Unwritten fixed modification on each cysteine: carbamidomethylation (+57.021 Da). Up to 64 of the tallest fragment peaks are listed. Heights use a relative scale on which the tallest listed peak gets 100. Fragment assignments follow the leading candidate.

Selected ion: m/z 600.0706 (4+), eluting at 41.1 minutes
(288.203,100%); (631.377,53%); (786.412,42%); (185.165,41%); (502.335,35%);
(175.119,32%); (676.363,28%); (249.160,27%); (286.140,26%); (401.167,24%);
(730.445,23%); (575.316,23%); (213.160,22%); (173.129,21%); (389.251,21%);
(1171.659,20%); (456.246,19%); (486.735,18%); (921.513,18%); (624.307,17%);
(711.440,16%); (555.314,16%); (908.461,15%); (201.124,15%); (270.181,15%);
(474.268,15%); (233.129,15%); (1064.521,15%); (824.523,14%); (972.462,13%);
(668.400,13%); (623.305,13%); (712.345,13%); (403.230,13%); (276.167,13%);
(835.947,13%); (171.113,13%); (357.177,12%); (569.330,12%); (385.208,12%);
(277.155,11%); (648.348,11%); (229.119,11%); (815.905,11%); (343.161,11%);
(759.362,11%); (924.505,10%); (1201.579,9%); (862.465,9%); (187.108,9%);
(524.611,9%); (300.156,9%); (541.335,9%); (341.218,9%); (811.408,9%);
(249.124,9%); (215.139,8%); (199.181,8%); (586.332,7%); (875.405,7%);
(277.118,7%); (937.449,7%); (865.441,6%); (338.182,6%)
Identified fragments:
175.119 y1
185.165 a2
213.160 b2
270.181 b3
286.140 internal GID
288.203 y2
300.156 internal IDA
357.177 internal GIDA
385.208 internal VGID
403.230 y3
474.268 y4
541.335 a6
569.330 b6
575.316 y5
668.400 b7
676.363 y6
759.362 y14(2+)
815.905 y15(2+)
862.465 y8
865.441 y16(2+)
1064.521 y10
1201.579 y11
First choice: IVGIDAVVLSTQHSDSVTTADLR
Confidence: confident, 99%
Modified residues: none
Molecular formula: C102H173N29O37
Calculated mass: 2396.2547 Da
Precursor mass error: -0.6 ppm
Matched intensity: 40%
Cleavages seen: 15 of 22
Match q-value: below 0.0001
Observed mass: 2396.253 Da
Probable second peptide in the scan: SKLDGLLGHHIPSTDVVEILTR [z=4] - y2 276.167, y3 389.251, y4 502.335, y5 631.377, y6 730.445, b9 921.513, b11 1171.659

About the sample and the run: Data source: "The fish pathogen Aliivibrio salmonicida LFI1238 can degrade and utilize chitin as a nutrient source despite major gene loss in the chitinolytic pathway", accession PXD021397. The sample was sourced from Aliivibrio salmonicida LFI1238. Sample details: strain: LFI1238; medium: minimal medium with 1% beta-chitin as sole carbon source; time: mid-exponential phase. Digested with trypsin. Instrument: Q Exactive (fragmentation by HCD).